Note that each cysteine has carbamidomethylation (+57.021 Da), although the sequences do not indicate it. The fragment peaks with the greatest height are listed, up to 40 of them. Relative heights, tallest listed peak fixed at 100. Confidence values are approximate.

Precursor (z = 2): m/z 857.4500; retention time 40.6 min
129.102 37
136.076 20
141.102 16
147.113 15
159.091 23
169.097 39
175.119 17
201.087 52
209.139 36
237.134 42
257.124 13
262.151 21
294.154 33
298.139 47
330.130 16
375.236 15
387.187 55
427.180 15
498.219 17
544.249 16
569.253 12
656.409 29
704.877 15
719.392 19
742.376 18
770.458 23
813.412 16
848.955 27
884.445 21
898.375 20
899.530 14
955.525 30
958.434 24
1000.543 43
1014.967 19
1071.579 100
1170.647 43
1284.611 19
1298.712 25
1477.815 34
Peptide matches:
* WTQQVATENPALISR [almost certain]
Calculated monoisotopic mass: 1712.8846 Da
Intensity explained: 34%
Backbone bonds with an ion: 9 of 14
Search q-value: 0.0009
Measured neutral mass: 1712.885 Da
Peptide ends: one end was not made by the enzyme
Peaks accounted for:
y1	175.119
y2	262.151
y3	375.236
y6	656.409
y7	770.458
y9	1000.543
y10	1071.579
y11	1170.647
y12	1298.712
b4	544.249
y13-H2O^2	704.877
imm. W	159.091

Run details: The peptides result from digestion with trypsin.